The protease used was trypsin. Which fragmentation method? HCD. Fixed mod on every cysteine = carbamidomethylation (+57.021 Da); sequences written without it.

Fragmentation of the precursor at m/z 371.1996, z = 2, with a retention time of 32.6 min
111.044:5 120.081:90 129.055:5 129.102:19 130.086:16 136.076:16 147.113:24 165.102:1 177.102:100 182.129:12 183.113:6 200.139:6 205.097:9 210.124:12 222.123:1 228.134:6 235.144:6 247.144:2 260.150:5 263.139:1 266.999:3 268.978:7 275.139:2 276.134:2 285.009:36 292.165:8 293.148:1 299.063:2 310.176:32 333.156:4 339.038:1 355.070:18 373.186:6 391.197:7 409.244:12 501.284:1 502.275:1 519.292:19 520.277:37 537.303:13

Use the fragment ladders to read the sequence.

From precursor m/z 371.1996 and charge 2+, the neutral mass comes to 740.385 Da.

The y series goes from the C-terminus, and its starting value is water plus a proton (19.018):
y1 147.113: +128.095 = K
y2 310.176: +163.063 = Y
y3 409.244: +99.068 = V
y4 537.303: +128.059 = Q
Gap from the last y ion to MH+: 204.09 = tentatively F + G, order unknown

b ions: N-terminus first, starting mass one proton (1.007):
b2 205.097: +204.090 = tentatively F + G, order unknown
b3 333.156: +128.059 = Q
Step from the final b ion to the whole peptide (MH+ - H2O): 390.23 = a stretch that the mass alone does not identify

The steps fix [204.090]QVYK, where a mass stands for residues that they leave open.

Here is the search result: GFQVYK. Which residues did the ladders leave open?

GF weighs 204.090, for the gap of 204.090.
The peptide's calculated mass is 740.386 Da.

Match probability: 90%
Peak assignments: 120.081 (immonium F) | 129.102 (y1-H2O) | 130.086 (y1-NH3) | 136.076 (immonium Y) | 147.113 (y1) | 177.102 (a2) | 200.139 (internal QV-CO) | 205.097 (b2) | 228.134 (internal QV) | 235.144 (internal VY-CO) | 263.139 (internal VY) | 276.134 (internal FQ) | 292.165 (y2-H2O) | 293.148 (y2-NH3) | 310.176 (y2) | 333.156 (b3) | 391.197 (internal QVY) | 409.244 (y3) | 519.292 (y4-H2O) | 520.277 (y4-NH3) | 537.303 (y4)